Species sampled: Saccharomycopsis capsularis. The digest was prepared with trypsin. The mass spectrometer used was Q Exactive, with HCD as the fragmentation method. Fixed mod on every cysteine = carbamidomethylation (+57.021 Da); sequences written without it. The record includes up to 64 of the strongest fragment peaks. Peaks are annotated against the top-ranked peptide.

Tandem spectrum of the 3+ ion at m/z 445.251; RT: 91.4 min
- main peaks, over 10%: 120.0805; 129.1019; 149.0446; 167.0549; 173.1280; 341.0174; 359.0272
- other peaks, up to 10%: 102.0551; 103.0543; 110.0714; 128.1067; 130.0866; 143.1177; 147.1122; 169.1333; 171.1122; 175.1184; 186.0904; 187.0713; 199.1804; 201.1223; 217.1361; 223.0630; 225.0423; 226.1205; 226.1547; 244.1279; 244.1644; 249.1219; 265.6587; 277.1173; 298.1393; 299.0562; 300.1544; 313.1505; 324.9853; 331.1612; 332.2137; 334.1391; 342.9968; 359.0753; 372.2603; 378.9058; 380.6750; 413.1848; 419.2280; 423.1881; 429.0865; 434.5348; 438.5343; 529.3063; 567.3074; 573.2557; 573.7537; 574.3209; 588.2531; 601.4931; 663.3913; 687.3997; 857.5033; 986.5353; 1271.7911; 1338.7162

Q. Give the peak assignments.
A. 147.1122 -> y1 +K | 244.1644 -> y2 +P | 372.2603 -> y3 +K | 574.3209 -> y5 +SD | 687.3997 -> y6 +I | 857.5033 -> y8 +GL | 986.5353 -> y9 +E | 567.3074 -> y10(2+) +F | 201.1223 -> b2 +SL | 129.1019 -> y1-H2O | 130.0866 -> y1-NH3 | 226.1547 -> y2-H2O | 173.1280 -> a2 | 300.1544 -> internal-EGL | 313.1505 -> internal-SDK-H2O | 331.1612 -> internal-SDK | 334.1391 -> internal-FEG | 102.0551 -> immonium E | 120.0805 -> immonium F

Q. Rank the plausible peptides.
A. SLFEGLISDKPK - 99%

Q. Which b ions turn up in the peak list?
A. b2.

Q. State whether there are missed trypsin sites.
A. Zero.

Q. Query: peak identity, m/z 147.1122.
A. The peak at m/z 147.1122 belongs to y1, i.e. the last residue (K), charge 1+.